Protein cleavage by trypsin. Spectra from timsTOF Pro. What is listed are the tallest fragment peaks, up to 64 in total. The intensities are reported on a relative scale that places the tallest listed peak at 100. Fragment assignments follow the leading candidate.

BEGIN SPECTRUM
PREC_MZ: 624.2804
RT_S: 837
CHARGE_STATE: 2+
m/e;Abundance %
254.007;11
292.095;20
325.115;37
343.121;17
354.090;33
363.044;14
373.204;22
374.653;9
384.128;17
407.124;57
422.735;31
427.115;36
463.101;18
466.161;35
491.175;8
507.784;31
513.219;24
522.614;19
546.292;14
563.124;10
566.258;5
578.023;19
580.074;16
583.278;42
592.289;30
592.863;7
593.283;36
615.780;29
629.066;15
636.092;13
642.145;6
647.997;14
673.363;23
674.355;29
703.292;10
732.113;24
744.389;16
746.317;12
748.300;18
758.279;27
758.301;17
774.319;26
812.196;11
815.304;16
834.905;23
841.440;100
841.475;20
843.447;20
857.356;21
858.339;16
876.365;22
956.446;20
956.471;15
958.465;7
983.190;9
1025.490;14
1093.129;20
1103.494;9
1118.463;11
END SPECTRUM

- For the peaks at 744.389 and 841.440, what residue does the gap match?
  Gap: 97.051 | Match: proline (P) | Residue mass: 97.053

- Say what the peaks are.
  373.204: y3
673.363: y6
744.389: y7
841.440: y8
956.471: y9
292.095: b3
407.124: b4
774.319: b8
1025.490: y10-H2O
857.356: b9-H2O
858.339: b9-NH3
746.317: a8
615.780: p-NH3²⁺

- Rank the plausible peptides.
  M(ox)GSDPAQATPEK (near certain, 99%)

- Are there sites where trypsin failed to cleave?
  The peptide contains none.